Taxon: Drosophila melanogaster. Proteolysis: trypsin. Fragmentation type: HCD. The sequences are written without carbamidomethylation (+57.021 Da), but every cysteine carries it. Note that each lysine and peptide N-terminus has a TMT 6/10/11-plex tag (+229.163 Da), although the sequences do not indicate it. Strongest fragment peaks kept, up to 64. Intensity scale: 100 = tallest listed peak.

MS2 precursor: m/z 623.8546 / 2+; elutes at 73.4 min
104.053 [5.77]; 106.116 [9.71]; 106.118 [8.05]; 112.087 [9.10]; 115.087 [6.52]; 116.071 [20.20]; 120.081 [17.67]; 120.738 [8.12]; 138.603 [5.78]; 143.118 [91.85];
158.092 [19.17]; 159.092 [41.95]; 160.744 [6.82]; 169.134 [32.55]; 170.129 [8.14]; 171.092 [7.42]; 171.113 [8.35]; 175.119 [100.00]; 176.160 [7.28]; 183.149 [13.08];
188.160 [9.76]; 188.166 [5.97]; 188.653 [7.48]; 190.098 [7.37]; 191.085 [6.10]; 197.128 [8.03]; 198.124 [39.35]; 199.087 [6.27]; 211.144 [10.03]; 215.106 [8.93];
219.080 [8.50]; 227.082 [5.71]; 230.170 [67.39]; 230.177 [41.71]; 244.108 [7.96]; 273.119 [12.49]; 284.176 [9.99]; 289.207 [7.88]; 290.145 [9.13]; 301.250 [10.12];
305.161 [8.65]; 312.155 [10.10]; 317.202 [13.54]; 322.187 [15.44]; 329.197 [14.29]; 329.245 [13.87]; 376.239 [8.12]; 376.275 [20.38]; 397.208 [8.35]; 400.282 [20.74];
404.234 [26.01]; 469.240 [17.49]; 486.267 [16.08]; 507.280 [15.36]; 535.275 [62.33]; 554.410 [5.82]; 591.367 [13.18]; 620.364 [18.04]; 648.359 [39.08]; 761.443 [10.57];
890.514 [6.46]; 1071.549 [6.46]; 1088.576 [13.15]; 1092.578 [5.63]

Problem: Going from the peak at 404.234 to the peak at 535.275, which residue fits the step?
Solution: The residue mass of methionine (M) is 131.040, which matches the gap of 131.041.

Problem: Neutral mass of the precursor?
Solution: Subtract 1.00728 from the m/z and multiply the result by 2: 1245.695 Da.

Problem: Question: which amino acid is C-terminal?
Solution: R = arginine.

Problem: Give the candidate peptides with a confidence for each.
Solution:
* SSMLLPVDR (confident)

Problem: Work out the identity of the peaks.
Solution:
ion	m/z
y1	175.119
y2	290.145
y4	486.267
b1	317.202
b2	404.234
b3	535.275
b4	648.359
b5	761.443
y1-NH3	158.092
y2-NH3	273.119
y4-NH3	469.240
a1	289.207
a2	376.239
a3	507.280
a4	620.364
internal-PVD	312.155
imm. M	104.053
imm. R-NH3	112.087
intact tag	230.170

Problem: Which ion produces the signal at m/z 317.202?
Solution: The signal at m/z 317.202 is annotated b1: the first residue (S), charge 1+.